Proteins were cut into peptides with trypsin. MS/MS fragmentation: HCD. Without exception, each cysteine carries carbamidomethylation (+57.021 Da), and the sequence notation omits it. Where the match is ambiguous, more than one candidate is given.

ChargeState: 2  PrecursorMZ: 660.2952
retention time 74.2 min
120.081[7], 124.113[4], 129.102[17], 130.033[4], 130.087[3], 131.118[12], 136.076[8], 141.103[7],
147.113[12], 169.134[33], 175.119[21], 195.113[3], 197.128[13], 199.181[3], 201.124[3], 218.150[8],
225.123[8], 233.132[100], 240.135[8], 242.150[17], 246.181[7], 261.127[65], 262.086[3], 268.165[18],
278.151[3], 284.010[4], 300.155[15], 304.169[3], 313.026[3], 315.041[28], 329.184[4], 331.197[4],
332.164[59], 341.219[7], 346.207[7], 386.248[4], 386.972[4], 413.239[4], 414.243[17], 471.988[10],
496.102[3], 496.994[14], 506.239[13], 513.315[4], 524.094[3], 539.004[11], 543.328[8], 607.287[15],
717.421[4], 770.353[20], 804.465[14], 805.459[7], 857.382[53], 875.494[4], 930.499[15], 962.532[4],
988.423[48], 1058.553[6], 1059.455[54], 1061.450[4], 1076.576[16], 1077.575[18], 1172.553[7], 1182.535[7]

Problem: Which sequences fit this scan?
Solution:
#1 M[Oxidation]LAMSYTCQAK - firm, 99%

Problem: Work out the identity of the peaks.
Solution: y1 at 147.113 | y2 at 218.150 | y3 at 346.207 | y4 at 506.239 | y5 at 607.287 | y6 at 770.353 | y7 at 857.382 | y8 at 988.423 | y9 at 1059.455 | y10 at 1172.553 | b2 at 261.127 | b3 at 332.164 | y1-H2O at 129.102 | y1-NH3 at 130.087 | y2-NH3 at 201.124 | y3-NH3 at 329.184 | b2-CH4SO at 197.128 | b3-CH4SO at 268.165 | a2 at 233.132 | a3 at 304.169 | int(TC) at 262.086 | Imm-Y at 136.076

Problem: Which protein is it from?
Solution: Ankyrin repeat domain-containing protein 50 (ANKRD50, Q9ULJ7), residues 435 to 445.

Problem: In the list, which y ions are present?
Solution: y1, y2, y3, y4, y5, y6, y7, y8, y9 and y10.

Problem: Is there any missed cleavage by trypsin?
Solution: Count: 0.

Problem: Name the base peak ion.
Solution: The ion a2 accounts for m/z 233.132: the first 2 residues (ML), charge 1+, minus CO.